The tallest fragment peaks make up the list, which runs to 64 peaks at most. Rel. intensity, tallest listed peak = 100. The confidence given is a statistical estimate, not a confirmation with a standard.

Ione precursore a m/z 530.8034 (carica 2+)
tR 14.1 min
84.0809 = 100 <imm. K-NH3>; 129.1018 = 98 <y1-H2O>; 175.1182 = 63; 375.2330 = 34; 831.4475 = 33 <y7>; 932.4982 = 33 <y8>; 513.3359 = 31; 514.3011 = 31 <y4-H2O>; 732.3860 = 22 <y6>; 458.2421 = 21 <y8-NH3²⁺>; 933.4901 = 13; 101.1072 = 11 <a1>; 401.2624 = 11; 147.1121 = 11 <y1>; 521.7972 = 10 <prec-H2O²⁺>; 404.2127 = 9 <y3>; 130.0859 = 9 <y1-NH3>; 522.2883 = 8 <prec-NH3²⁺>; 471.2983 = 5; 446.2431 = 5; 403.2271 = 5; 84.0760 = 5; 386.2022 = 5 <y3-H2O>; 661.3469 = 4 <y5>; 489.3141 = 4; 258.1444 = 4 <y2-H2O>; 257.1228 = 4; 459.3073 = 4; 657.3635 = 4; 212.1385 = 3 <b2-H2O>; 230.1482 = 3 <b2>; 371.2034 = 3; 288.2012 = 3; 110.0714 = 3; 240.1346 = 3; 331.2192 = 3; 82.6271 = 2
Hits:
  KTVAEKQEK (confidence 99%)
PTMs: none
Precursor mass error: -0.2 ppm
Intensity explained: 67%
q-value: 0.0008
Order not fixed by the main ion series: E5-K6, Q7-E8

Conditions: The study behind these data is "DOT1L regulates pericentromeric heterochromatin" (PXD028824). Organism(s): Mus musculus. Proteolytic enzyme: trypsin. Acquisition was done on Q Exactive Plus.